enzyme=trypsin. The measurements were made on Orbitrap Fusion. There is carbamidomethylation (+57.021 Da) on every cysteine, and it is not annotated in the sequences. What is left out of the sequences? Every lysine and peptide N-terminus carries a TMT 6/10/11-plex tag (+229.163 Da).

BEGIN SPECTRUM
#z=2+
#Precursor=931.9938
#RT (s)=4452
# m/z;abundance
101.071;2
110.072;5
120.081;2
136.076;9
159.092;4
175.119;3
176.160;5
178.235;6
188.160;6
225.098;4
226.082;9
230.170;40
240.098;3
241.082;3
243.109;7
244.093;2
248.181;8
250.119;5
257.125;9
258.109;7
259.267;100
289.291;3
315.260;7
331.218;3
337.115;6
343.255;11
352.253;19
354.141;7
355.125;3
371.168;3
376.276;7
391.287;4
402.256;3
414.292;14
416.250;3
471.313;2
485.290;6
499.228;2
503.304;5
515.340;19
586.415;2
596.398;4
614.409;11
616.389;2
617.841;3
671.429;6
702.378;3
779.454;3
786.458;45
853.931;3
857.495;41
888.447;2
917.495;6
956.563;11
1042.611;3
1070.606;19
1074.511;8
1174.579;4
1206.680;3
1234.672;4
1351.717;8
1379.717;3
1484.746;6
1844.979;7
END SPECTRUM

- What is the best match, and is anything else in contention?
  IATVGDAVNYIQNQQ
Posterior probability: 99%

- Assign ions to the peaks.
  101.071: imm(Q) | 136.076: imm(Y) | 230.170: cleaved tag | 244.093: internal GDA | 257.125: y2-H2O | 258.109: y2-NH3 | 315.260: a1 | 343.255: b1 | 371.168: y3-H2O | 414.292: b2 | 499.228: y4-H2O | 515.340: b3 | 586.415: a4 | 596.398: b4-H2O | 614.409: b4 | 671.429: b5 | 786.458: b6 | 857.495: b7 | 956.563: b8 | 1042.611: a9 | 1070.606: b9

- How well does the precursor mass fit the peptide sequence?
  Computed m/z 931.9941, giving -0.3 ppm error.

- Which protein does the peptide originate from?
  Acyl carrier protein (acpA, P80643), residues 63 to 77.

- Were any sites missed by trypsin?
  None were missed.

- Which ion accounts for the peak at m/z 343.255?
  It is b1 at m/z 343.255: the first residue (I), charge 1+.